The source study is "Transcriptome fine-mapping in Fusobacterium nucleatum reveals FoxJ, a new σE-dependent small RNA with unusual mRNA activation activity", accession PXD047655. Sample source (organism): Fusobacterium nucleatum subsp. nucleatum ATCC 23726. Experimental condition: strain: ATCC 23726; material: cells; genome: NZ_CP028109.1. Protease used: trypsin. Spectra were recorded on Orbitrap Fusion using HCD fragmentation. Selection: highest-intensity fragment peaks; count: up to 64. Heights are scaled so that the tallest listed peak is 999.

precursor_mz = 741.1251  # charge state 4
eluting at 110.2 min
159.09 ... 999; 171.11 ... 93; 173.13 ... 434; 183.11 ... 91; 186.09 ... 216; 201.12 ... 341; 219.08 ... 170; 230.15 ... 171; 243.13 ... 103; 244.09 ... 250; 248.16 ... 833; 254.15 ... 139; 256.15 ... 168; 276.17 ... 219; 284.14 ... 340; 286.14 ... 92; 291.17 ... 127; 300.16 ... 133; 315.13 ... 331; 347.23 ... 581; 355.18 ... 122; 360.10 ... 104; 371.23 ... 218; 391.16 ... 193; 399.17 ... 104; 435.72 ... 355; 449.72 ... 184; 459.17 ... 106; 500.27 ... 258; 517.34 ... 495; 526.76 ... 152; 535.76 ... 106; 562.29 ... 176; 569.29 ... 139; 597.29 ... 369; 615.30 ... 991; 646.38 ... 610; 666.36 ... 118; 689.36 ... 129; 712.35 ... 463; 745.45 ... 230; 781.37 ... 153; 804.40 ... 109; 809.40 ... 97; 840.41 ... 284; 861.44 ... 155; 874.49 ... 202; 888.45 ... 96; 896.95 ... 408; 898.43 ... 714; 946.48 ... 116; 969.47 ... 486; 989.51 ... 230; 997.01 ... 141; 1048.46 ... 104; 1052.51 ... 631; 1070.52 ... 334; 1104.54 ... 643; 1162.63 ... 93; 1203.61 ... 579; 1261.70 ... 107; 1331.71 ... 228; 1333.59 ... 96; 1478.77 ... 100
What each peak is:
- y2, 248.16
- y3, 347.23
- y5, 517.34
- y6, 646.38
- y7, 745.45
- y8, 874.49
- y9, 989.51
- y10, 1104.54
- y11, 1203.61
- y12, 1331.71
- y12++, 666.36
- y13, 1478.77
- y15++, 861.44
- y16++, 896.95
- y17++, 946.48
- y18++, 997.01
- b3, 371.23
- b4, 500.27
- b5, 615.30
- b6, 712.35
- b7, 898.43
- b7++, 449.72
- b8, 969.47
- b9, 1070.52
- b9++, 535.76
- y2-H2O, 230.15
- y16-NH3++, 888.45
- b5-H2O, 597.29
- b9-H2O, 1052.51
- b9-H2O++, 526.76
- internal-VA, 171.11
- internal-TV-CO, 173.13
- internal-TV-H2O, 183.11
- internal-AN, 186.09
- internal-TV, 201.12
- internal-LE, 243.13
- internal-NE, 244.09
- internal-PW-CO, 256.15
- internal-FK, 276.17
- internal-PW, 284.14
- internal-VEG, 286.14
- internal-EGI, 300.16
- internal-ANE, 315.13
- internal-PWA, 355.18
- internal-DDE, 360.10
- internal-NEF, 391.16
- internal-DPW, 399.17
- internal-VDDE, 459.17
- imm W, 159.09
Likeliest peptide: KLEEDPWATVANEFKVDDEVEGIVTK
Conf.: 0.99
Modified residues: none
Formula: C132H205N31O46
Calculated mass: 2960.4655 Da
Share of listed intensity explained: 87%
Cleavages seen: 20 of 25
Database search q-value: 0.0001
Protein: 4-hydroxy-3-methylbut-2-enyl diphosphate reductase (ispH, D5RFQ6)
Protein positions: 546-571
Organism: Fusobacterium nucleatum
Order not shown by the fragments: K1-E3, N12-E13, G22-I23, T25-K26